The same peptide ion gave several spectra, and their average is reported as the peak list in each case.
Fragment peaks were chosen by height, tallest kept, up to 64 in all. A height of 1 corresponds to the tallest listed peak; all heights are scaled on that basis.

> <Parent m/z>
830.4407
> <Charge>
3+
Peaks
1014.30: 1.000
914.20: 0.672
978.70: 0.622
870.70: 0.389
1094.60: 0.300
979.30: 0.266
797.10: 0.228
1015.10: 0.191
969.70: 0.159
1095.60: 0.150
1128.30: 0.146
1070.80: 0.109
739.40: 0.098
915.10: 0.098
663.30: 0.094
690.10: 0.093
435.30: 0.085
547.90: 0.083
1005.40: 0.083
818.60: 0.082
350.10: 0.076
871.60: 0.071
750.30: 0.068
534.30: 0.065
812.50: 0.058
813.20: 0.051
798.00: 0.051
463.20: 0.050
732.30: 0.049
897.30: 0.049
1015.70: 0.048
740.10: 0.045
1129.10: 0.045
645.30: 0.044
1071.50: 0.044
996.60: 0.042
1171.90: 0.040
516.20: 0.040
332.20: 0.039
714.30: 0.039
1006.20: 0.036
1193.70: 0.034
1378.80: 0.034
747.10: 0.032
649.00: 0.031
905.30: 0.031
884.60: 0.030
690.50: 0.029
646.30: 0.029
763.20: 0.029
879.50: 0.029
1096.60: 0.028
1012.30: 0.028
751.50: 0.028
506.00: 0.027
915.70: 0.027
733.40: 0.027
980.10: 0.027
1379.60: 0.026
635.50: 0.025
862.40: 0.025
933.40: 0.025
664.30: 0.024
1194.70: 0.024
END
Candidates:
  FSDIAESFDVNAVPLFVLIHGAK	99%
Modified residues: none
Formula: C117H177N27O33
Explained intensity: 72%
Residues the ladder does not order: F1-S2, N11-A12, P14-L15, F16-K23
Assignments: 350.10: b(3) | 463.20: b(4) | 516.20: b(5)-H2O | 534.30: b(5) | 547.90: y(10)++ | 645.30: b(6)-H2O | 663.30: b(6) | 664.30: b(6) 13C | 690.10: y(13)++ | 732.30: b(7)-H2O | 733.40: b(7)-H2O 13C | 739.40: y(14)++ | 750.30: b(7) | 797.10: y(15)++ | 870.70: y(16)++ | 884.60: y(8) | 897.30: b(8) | 914.20: y(17)++ | 969.70: y(18)-H2O++ | 978.70: y(18)++ | 1012.30: b(9) | 1014.30: y(19)++ | 1070.80: y(20)++ | 1094.60: y(10) | 1095.60: y(10) 13C | 1128.30: y(21)++ | 1193.70: y(11) | 1194.70: y(11) 13C | 1378.80: y(13)

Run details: The sample analysed here came from Schizosaccharomyces pombe. Precursor fragmentation: CID. Fragment masses are of low resolution, good to about 0.5 m/z.